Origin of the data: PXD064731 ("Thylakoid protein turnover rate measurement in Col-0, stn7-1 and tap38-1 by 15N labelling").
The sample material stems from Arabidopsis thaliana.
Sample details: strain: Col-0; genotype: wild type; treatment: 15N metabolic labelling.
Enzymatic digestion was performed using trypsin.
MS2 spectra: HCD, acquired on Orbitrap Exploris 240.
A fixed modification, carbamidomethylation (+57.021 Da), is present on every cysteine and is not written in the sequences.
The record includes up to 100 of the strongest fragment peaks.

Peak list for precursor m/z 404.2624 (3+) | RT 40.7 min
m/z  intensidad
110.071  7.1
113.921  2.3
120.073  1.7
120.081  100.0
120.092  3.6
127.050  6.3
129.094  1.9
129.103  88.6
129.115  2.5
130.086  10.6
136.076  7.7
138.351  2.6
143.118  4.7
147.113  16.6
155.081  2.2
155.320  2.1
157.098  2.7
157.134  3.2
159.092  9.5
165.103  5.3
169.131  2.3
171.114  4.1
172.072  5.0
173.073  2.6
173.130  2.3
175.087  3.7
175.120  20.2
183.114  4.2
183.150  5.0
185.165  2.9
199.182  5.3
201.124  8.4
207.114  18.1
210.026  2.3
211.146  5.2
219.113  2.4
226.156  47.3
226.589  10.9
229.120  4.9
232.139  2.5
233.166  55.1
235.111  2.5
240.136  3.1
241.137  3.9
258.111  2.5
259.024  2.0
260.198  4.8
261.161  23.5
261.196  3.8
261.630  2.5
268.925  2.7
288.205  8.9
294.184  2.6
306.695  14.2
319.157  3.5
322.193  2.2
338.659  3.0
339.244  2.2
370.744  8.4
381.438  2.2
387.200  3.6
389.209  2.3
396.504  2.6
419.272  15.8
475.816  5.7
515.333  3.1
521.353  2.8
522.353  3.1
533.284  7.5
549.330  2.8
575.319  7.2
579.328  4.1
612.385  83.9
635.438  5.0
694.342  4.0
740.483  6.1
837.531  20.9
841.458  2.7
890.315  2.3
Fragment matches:
m/z 120.081: imm(F)
m/z 129.115: imm(R)
m/z 143.118: int. GL-CO
m/z 155.081: int. PG
m/z 171.114: int. GL
m/z 175.120: y1
m/z 183.150: int. IP-CO
m/z 211.146: int. IP
m/z 226.156: int. PK
m/z 232.139: y2
m/z 233.166: a2
m/z 261.161: b2
m/z 306.695: y6 2+
m/z 370.744: y7 2+
m/z 419.272: y8 2+
m/z 475.816: y9 2+
m/z 515.333: y5
m/z 612.385: y6
m/z 740.483: y7
m/z 837.531: y8
Rank 1: IFIPKPGLIGR [0.99]
PTMs: none
Precursor error: +4.6 ppm
Matched intensity: 55%
Bonds covered: 7 of 10
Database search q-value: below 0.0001
Order not shown by the fragments: I1-F2, G7-I9